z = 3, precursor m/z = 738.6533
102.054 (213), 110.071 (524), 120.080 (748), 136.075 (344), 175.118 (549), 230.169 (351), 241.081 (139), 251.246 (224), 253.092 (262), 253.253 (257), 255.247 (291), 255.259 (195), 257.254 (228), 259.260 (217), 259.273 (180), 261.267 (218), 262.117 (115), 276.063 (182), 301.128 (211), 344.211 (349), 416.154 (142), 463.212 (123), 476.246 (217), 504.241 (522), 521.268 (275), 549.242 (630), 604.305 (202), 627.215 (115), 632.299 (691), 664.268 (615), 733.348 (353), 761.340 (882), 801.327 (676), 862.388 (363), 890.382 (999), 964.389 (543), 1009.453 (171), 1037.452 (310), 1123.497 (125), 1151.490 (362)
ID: (+229.16)-NC(+57.02)QEEFNVYHDC(+57.02)VDR [99%]
Chemical formula: C89[13C]4H137N26[15N]O32S2 | Theoretical neutral mass: 2212.9469 Da | Share of listed intensity explained: 83% | Bonds covered: 12 of 14 | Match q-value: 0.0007 | Protein: NADH dehydrogenase (Ubiquinone) 1 alpha subcomplex subunit 8 (MGAL_10B040702, A0A8B6DFL9) | Species: Mytilus galloprovincialis | Precursor neutral mass: 2212.938 Da | Residues whose order the peaks leave open: C12-D14
Peaks accounted for:
102.054 213 imm. E
110.071 524 imm. H
120.080 748 imm. F
136.075 344 imm. Y
175.118 549 y(1)
230.169 351 cleaved tag
241.081 139 n/a
251.246 224 n/a
253.092 262 int. HD
253.253 257 n/a
255.247 291 n/a
255.259 195 n/a
257.254 228 n/a
259.260 217 n/a
259.273 180 n/a
261.267 218 n/a
262.117 115 int. FN
276.063 182 int. DC(+57.02)
301.128 211 int. YH
344.211 349 b(1)
416.154 142 int. YHD
463.212 123 n/a
476.246 217 a(2)
504.241 522 b(2)
521.268 275 n/a
549.242 630 y(4)
604.305 202 a(3)
627.215 115 n/a
632.299 691 b(3)
664.268 615 y(5)
733.348 353 a(4)
761.340 882 b(4)
801.327 676 y(6)
862.388 363 a(5)
890.382 999 b(5)
964.389 543 y(7)
1009.453 171 a(6)
1037.452 310 b(6)
1123.497 125 a(7)
1151.490 362 b(7)

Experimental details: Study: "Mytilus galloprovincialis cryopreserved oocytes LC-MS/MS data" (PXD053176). The sample was obtained from Mytilus galloprovincialis. The sample: material: oocytes; multiplexed conditions: seawater control, DMSO 1.5 M, ethylene glycol 1.5 M, each cryoprotectant with flash freezing or monitored slow freezing; fraction: 1. Digestion enzyme: trypsin. MS instrument: LTQ Orbitrap Elite.